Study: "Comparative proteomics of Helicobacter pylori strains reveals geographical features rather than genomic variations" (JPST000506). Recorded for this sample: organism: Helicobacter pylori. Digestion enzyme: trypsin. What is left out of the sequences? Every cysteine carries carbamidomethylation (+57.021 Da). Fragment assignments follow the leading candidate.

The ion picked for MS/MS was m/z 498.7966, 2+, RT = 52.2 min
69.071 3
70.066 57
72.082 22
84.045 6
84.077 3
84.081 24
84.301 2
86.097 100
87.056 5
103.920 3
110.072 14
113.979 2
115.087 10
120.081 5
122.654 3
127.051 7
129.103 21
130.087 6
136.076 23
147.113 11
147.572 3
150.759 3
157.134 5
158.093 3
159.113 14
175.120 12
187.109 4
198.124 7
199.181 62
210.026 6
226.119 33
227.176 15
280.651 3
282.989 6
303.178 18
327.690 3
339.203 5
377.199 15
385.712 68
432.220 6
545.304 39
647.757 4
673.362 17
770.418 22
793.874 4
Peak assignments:
- y1, 175.120
- y2, 303.178
- y3, 432.220
- y4, 545.304
- y5, 673.362
- y6, 770.418
- y6++, 385.712
- b2, 227.176
- y1-NH3, 158.093
- y6-NH3++, 377.199
- a2, 199.181
- int. PQ-CO, 198.124
- int. PQ, 226.119
- int. LPQ, 339.203
- immonium P, 70.066
- immonium E-H2O, 84.045
- immonium L/I, 86.097
Proposed sequence: ILPQIEQR [secure]
Mass error: +2.3 ppm; Share of listed intensity explained: 69%; Bond coverage: 6 of 7; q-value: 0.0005; Precursor neutral mass: 995.579 Da; Residues whose order the peaks leave open: none